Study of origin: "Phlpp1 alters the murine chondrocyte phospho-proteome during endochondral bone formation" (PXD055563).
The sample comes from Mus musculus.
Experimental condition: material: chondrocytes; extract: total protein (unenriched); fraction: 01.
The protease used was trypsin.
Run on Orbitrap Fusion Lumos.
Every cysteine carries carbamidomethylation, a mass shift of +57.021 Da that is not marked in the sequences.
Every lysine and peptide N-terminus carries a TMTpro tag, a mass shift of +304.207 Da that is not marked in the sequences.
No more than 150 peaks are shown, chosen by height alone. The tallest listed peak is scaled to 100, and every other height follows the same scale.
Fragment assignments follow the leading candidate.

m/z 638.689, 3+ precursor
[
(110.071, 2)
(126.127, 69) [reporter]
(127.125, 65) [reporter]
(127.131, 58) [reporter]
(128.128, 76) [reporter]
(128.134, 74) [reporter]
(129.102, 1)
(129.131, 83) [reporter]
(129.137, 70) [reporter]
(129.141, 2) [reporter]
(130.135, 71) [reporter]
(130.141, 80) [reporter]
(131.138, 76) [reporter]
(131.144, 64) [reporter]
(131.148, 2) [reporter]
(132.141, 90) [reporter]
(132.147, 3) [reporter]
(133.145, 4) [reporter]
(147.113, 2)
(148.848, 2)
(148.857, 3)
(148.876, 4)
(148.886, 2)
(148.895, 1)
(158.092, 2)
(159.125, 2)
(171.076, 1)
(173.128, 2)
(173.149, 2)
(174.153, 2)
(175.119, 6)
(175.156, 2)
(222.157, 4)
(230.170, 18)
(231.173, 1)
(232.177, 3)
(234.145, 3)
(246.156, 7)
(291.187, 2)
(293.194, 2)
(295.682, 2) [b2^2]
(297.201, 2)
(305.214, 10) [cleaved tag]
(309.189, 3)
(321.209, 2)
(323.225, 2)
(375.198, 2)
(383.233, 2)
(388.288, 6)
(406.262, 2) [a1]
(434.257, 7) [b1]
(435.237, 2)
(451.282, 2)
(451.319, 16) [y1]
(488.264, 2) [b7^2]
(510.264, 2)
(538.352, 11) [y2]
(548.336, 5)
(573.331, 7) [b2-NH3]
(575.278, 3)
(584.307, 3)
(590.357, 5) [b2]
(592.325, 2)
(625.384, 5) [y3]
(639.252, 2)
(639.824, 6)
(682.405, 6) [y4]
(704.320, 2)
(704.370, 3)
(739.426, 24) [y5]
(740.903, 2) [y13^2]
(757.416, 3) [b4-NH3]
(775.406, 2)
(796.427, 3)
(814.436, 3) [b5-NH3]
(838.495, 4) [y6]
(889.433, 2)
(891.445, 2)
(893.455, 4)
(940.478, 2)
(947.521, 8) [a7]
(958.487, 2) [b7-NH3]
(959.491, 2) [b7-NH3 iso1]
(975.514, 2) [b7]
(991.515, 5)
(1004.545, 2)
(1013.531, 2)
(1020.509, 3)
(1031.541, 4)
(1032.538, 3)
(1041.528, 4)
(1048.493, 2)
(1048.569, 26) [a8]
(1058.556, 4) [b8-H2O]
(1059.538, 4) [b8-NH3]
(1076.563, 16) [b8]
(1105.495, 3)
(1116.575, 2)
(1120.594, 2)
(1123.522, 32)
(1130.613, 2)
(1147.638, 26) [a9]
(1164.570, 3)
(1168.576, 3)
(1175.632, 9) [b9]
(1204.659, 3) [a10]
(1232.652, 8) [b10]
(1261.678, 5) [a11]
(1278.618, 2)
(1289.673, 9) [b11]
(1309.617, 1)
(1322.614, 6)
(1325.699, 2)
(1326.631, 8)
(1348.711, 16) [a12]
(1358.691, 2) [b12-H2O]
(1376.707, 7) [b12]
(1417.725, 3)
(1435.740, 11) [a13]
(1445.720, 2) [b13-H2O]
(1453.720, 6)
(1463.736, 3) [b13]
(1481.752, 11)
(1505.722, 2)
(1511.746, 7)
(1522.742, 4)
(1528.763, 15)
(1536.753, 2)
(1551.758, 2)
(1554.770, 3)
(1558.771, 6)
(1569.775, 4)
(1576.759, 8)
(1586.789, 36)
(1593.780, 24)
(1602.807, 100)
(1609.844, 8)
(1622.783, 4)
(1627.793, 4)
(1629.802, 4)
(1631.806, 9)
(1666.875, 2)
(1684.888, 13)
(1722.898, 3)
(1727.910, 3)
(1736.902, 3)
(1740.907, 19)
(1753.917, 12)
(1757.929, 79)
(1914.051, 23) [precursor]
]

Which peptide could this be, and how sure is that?
ERPSGGSTVGGSSK
Reliability: firm

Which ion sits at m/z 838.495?
m/z 838.495, ion y6, the last 6 residues (VGGSSK), charge 1+.

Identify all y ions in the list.
y1, y2, y3, y4, y5, y6 and y13.